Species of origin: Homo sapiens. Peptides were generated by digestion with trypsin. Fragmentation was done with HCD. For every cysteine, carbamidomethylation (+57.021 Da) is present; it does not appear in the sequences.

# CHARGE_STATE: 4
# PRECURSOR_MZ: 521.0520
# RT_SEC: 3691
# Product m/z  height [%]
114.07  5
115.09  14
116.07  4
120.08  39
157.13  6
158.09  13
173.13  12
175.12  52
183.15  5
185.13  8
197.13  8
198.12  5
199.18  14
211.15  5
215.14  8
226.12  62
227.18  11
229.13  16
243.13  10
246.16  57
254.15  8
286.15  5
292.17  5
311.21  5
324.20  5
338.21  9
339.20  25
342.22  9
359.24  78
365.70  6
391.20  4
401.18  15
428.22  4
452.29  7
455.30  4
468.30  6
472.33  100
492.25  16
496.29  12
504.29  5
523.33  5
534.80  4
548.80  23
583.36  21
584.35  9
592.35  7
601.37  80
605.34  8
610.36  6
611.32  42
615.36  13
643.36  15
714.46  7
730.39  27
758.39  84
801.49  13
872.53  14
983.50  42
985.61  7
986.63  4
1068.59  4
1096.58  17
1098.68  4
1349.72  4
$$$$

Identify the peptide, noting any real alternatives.
DERPLFPQILASIELLAR (prob. 99%)

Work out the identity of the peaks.
y1 +R at 175.12; y2 +A at 246.16; y3 +L at 359.24; y4 +L at 472.33; y5 +E at 601.37; y6 +I at 714.46; y7 +S at 801.49; y8 +A at 872.53; y9 +L at 985.61; b3 +DER at 401.18; b5 +PL at 611.32; b6 +F at 758.39; b7^2+ +P at 428.22; b8 +Q at 983.50; b8^2+ at 492.25; b9 +I at 1096.58; b9^2+ at 548.80; b10^2+ +L at 605.34; y1-NH3 at 158.09; y2-NH3 at 229.13; y3-NH3 at 342.22; y4-NH3 at 455.30; y5-H2O at 583.36; b12-H2O at 1349.72; a6 at 730.39; a9 at 1068.59; internal LA-CO at 157.13; internal PL-CO at 183.15; internal LA at 185.13; internal PQ-CO at 198.12; internal IL-CO at 199.18; internal PL at 211.15; internal IE-CO at 215.14; internal PQ at 226.12; internal IL at 227.18; internal IE at 243.13; internal ER at 286.15; internal PQI at 339.20; internal PQIL at 452.29; internal ERPL at 496.29; internal PQILA at 523.33; internal PQILAS at 610.36; imm F at 120.08

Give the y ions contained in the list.
y1, y2, y3, y4, y5, y6, y7, y8 and y9.

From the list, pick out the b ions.
b3, b5, b6, b7, b8, b9 and b10.

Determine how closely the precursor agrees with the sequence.
Error in ppm: +5.2 (calculated m/z 521.0493).

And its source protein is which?
Serine/threonine-protein kinase B-raf (BRAF, P15056), residues 702 to 719.